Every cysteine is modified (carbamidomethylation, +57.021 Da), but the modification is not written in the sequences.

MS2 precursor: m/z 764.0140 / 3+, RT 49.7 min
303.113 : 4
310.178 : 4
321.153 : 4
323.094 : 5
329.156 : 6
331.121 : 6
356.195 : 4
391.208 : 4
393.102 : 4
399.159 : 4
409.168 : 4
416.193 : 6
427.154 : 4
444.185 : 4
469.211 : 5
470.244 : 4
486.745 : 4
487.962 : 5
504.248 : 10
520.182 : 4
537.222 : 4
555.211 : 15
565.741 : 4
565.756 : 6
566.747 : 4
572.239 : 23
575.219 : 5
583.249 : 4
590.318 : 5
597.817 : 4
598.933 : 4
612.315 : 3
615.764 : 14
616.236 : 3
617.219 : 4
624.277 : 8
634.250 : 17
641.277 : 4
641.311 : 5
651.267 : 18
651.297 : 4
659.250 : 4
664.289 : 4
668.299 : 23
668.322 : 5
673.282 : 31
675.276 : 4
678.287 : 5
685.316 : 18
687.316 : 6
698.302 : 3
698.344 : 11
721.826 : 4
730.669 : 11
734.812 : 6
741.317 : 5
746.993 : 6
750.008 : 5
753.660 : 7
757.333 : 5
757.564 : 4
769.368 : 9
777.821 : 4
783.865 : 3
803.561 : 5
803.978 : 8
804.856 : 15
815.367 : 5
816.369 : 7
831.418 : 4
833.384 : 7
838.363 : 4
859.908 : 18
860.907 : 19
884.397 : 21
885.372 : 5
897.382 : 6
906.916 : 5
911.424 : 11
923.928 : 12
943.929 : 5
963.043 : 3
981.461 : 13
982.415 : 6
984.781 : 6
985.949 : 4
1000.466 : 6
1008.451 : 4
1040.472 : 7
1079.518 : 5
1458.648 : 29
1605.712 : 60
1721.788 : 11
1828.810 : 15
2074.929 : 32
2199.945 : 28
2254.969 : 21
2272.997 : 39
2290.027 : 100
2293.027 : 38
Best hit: TNNNQLFLDTNMDAGHGGASGR (secure, 99%)
Calculated mass: 2289.0193 Da | Intensity explained: 47% | Cleavages seen: 12 of 21 | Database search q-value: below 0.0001 | Precursor neutral mass: 2289.020 Da | Order not shown by the fragments: T1-N2, T10-M12, G17-R22
Assigned peaks: 356.20 is internal NQL | 427.15 is b4-NH3 | 444.19 is b4 | 504.25 is y6 | 555.21 is b5-NH3 | 572.24 is b5 | 615.76 is y13++ | 624.28 is y7-NH3 | 641.31 is y7 | 664.29 is y14-H2O++ | 668.30 is b6-NH3 | 673.28 is y14++ | 685.32 is b6 | 698.34 is y8 | 769.37 is y9 | 815.37 is b7-NH3 | 859.91 is y17++ | 884.40 is y10 | 885.37 is b16-NH3++ | 923.93 is y18++ | 1458.65 is y15 | 1605.71 is y16 | 1828.81 is y18-H2O | 2074.93 is y20 | 2290.03 is p

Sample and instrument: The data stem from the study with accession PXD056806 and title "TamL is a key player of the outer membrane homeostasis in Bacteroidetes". Organism: Flavobacterium johnsoniae. Sample details: medium: CYE medium. Protease used: trypsin. Run on timsTOF Pro.